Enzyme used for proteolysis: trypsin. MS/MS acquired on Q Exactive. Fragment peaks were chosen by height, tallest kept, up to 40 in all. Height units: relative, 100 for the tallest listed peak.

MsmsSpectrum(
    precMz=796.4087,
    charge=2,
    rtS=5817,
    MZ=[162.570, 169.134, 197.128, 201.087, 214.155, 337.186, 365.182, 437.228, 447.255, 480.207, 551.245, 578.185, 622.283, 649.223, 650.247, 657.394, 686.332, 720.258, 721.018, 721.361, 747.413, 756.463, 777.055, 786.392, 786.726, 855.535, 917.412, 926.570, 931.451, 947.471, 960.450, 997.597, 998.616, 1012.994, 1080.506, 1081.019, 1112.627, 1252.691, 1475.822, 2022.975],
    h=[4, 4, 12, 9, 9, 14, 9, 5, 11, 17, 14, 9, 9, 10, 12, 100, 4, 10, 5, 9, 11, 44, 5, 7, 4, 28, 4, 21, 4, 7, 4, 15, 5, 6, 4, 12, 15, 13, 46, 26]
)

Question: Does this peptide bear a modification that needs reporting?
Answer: Yes. What should be reported: phosphorylation on S3.

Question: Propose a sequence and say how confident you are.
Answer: QLS(ph)ADAAVVPINSVK (prob. 99%)

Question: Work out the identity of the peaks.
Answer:
447.255 y4+
657.394 y6+
756.463 y7+
855.535 y8+
926.570 y9+
997.597 y10+
1112.627 y11+
1252.691 y13-H3PO4+
578.185 b5-NH3+
649.223 b6-NH3+
720.258 b7-NH3+
917.412 b9-H2O+
214.155 a2+
747.413 precursor-H3PO4++
169.134 internal-VP-CO
197.128 internal-VP

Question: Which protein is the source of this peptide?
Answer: Protein phosphatase 1 regulatory subunit 29-like (LOC113093849, A0A6P6P2H0, Carassius auratus), residues 696 to 710; the same sequence is also encoded elsewhere (other genes: 2).

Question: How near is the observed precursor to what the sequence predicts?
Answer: The deviation from the calculated m/z of 796.4082 is +0.6 ppm.